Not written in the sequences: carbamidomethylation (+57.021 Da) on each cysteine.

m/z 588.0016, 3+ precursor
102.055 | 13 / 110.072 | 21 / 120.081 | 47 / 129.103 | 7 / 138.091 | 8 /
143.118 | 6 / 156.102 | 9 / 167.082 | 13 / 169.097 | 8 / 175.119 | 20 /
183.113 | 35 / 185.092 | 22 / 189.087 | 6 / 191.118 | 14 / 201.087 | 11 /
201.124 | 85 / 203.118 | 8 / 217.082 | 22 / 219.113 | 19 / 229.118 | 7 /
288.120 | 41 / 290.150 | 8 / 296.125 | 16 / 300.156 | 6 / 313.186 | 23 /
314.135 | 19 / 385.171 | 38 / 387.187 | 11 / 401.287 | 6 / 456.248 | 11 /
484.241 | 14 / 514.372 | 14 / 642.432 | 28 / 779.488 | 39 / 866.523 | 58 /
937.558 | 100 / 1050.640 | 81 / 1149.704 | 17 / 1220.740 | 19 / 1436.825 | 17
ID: EVPSEAVIASHQLLLR
Assignment confidence: very high
Other contenders: nothing close
Elemental formula: C78H132N22O24
Calculated monoisotopic mass: 1760.9785 Da
Explained intensity: 79%
Measured neutral mass: 1760.983 Da
Residues whose order the peaks leave open: E1-V2, S4-E5
Interpreted peaks:
102.055 → a1
110.072 → Imm-H
167.082 → int PS-H2O
175.119 → y1
185.092 → int PS
189.087 → int SE-CO
201.087 → int EA
201.124 → a2
217.082 → int SE
229.118 → b2
288.120 → int SEA
296.125 → int PSE-H2O
300.156 → int EAV
314.135 → int PSE
385.171 → int PSEA
387.187 → int SEAV
401.287 → y3
484.241 → int PSEAV
514.372 → y4
642.432 → y5
779.488 → y6
866.523 → y7
937.558 → y8
1050.640 → y9
1149.704 → y10
1220.740 → y11
1436.825 → y13

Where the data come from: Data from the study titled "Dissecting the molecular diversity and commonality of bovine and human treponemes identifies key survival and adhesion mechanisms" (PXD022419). Recorded for this sample: material: cell pellet. Cleaved with trypsin. Mass spectrometer: Q Exactive.